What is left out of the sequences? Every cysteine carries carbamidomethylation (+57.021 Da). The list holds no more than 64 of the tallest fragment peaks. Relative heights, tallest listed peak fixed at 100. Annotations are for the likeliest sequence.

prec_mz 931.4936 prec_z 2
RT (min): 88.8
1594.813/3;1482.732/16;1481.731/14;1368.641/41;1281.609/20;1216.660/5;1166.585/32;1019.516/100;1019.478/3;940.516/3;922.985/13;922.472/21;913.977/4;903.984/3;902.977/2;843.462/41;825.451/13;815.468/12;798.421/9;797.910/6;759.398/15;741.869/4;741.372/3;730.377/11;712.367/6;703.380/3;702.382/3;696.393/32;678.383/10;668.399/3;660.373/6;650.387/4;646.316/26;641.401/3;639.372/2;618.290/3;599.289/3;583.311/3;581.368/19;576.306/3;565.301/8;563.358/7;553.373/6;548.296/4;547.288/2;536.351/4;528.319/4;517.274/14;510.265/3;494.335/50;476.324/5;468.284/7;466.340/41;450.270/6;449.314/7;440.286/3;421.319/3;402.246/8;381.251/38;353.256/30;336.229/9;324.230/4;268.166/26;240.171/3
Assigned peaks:
402.246 y(3)
517.274 y(4)
646.316 y(5)
759.398 y(6)
922.472 y(7)
1019.516 y(8)
510.265 y(8)++
1166.585 y(9)
1281.609 y(10)
1368.641 y(11)
1481.731 y(12)
741.372 y(12)++
1594.813 y(13)
797.910 y(13)++
902.977 y(15)++
268.166 b(3)
381.251 b(4)
494.335 b(5)
581.368 b(6)
696.393 b(7)
843.462 b(8)
940.516 b(9)
1216.660 b(11)
476.324 b(5)-H2O
563.358 b(6)-H2O
678.383 b(7)-H2O
825.451 b(8)-H2O
240.171 a(3)
353.256 a(4)
466.340 a(5)
553.373 a(6)
668.399 a(7)
815.468 a(8)
922.985 parent-NH3++
324.230 internal-PIL
639.372 internal-PILLSD
741.869 y(12)++ isotope
1482.732 y(12) isotope
Top hit: GPILLSDFPYIEDVQR [50%]; alternatively GPLLLSDFPYIEDVQR [50%]
Mass alone cannot separate the I and L versions.
Precursor neutral mass: 1860.973 Da

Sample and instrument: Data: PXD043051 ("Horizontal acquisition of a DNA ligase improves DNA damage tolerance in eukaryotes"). Sample organism: Adineta vaga. The sample: material: whole animal soluble protein extract. Proteolysis: trypsin. The measurements were made on timsTOF Pro.